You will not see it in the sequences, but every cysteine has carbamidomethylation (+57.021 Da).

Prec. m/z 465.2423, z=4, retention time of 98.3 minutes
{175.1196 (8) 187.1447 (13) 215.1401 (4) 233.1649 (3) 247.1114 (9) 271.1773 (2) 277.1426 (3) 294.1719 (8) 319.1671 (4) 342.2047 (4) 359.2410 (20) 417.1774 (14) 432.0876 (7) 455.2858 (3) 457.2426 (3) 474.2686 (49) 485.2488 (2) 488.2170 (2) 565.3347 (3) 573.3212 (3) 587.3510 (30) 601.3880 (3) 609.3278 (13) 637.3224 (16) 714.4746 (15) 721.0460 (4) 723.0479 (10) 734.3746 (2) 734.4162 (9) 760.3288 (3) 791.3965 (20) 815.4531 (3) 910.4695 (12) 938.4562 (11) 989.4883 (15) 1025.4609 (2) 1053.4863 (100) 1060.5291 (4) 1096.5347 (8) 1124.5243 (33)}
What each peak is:
- 175.1196: y1 +R
- 359.2410: y3 +AL
- 474.2686: y4 +D
- 587.3510: y5 +I
- 734.4162: y6 +F
- 294.1719: b2 +HR
- 637.3224: b5 +PM(+15.99)V
- 319.1671: b5++
- 734.3746: b6 +P
- 791.3965: b7 +G
- 938.4562: b8 +F
- 1053.4863: b9 +D
- 1124.5243: b10 +A
- 271.1773: y2-NH3
- 457.2426: y4-NH3
- 277.1426: b2-NH3
- 573.3212: b5-CH4SO
- 989.4883: b9-CH4SO
- 1060.5291: b10-CH4SO
- 609.3278: a5
- 910.4695: a8
- 1096.5347: a10
- 247.1114: internal-M(+15.99)V
- 417.1774: internal-PGFD
Leading candidate: HRPM(+15.99)VPGFDAFIDALR (prob. 99%)
PTMs: oxidation on M4
Monoisotopic mass: 1856.9356 Da
Error: +2.4 ppm
Share of listed intensity explained: 83%
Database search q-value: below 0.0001
Protein match: Ciliary microtubule inner protein 2A-C-like domain-containing protein (g.27470, A0A1B6GGD5)
Protein positions: 274-289

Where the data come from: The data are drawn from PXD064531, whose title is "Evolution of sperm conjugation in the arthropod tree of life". Sample details: organism: Cuerna striata; material: spermatostyles (pooled from several males); extract: SDS-PAGE gel slice, in-gel tryptic digest; fraction: gel slice 3. Protease: trypsin. These spectra were measured on Orbitrap Fusion Lumos.